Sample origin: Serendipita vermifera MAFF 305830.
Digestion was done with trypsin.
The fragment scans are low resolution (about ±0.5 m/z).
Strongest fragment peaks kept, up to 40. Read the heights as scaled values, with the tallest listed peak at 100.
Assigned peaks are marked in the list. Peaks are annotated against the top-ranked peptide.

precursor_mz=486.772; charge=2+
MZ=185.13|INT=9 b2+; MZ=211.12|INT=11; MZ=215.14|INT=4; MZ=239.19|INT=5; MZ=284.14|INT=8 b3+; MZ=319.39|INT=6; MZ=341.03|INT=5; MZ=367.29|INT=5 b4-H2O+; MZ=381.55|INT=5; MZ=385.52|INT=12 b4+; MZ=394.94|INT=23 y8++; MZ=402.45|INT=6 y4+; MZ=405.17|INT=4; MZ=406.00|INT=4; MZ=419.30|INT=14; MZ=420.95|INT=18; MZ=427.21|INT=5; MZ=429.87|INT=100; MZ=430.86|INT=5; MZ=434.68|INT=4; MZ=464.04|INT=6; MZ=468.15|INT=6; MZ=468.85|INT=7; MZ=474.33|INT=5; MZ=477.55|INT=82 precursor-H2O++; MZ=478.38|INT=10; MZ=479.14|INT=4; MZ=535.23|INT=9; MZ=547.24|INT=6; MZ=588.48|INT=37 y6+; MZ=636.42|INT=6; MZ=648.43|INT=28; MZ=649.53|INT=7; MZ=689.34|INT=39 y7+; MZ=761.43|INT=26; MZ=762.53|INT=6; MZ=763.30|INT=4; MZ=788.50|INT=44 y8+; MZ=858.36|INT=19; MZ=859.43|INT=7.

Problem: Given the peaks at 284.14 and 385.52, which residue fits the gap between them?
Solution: The spacing of 101.38 matches threonine (T), whose residue mass is 101.05.

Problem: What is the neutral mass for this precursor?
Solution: Computed: 971.529 Da. Method: (m/z − 1.00728) × 2.

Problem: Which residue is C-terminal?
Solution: K, that is, lysine.

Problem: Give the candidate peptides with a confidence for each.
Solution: LAVTGESPAK
Chance of being right: 0.98
Alternative assignments: none found

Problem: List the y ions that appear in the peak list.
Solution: y4, y6, y7 and y8.

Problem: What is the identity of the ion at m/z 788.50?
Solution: m/z 788.50, ion y8+, the last 8 residues (VTGESPAK), charge 1+.